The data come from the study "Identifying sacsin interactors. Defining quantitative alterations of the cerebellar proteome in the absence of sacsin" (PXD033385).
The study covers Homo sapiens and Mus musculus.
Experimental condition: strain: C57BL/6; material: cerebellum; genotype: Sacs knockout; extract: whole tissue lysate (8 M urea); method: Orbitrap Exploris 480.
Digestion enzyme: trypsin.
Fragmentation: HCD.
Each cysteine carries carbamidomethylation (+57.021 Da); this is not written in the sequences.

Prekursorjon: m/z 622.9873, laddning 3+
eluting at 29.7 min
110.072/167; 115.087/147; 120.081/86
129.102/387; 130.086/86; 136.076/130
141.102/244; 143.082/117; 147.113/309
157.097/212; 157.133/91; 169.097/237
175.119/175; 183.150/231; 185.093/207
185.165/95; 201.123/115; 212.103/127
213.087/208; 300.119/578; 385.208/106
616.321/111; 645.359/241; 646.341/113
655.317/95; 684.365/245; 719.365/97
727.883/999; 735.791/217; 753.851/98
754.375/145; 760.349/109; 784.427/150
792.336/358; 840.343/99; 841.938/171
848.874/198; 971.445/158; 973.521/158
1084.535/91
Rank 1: SPDLPNAAQAQKEEQLK [90%]
Modifications: none | Elemental formula: C79H131N23O29 | Theoretical neutral mass: 1865.9483 Da | Explained intensity: 44% | Backbone bonds with an ion: 6 of 16 | From protein: SWI/SNF-related matrix-associated actin-dependent regulator of chromatin subfamily A member 5 (Smarca5, Q91ZW3) | Location: 802-818
Assignments:
129.102  y1-H2O
130.086  y1-NH3
147.113  y1
157.097  a2
185.093  b2
300.119  b3
646.341  y5
719.365  y13-NH3++
727.883  y13++
784.427  y14++
841.938  y15++
973.521  y8